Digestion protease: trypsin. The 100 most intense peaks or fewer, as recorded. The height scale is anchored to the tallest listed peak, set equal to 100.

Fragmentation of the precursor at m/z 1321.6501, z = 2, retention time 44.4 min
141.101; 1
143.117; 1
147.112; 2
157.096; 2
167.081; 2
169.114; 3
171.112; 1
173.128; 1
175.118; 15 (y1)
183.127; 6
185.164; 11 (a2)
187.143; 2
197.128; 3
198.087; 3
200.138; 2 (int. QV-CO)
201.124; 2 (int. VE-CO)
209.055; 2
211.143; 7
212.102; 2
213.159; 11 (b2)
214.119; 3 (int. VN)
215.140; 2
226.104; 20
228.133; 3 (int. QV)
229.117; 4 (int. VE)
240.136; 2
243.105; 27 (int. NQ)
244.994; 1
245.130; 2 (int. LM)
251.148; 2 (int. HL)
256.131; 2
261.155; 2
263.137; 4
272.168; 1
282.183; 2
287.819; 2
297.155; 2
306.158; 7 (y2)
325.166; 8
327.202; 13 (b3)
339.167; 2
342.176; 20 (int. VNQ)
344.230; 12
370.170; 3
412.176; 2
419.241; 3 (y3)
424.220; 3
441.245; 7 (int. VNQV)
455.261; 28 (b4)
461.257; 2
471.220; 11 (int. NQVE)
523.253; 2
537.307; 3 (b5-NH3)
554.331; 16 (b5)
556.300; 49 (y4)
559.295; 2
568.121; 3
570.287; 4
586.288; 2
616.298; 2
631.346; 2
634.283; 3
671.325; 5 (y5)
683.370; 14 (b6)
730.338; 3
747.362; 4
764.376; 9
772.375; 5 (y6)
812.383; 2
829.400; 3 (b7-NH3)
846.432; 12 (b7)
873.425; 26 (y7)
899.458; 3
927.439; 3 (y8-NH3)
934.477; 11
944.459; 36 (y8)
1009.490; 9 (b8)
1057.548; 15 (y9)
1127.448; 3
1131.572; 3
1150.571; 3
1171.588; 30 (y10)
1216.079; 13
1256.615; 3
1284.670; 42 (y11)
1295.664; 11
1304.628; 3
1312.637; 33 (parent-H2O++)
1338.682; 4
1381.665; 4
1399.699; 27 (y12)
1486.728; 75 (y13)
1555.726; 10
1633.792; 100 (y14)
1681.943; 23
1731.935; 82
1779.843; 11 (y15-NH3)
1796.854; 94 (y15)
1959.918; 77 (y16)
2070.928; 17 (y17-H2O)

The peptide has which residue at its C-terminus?
The residue is arginine (R).

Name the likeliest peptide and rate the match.
IVNQVEYYFSDLNLATTDHLMR [confident]

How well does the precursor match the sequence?
We calculate m/z 1321.6496, so the error is +0.4 ppm.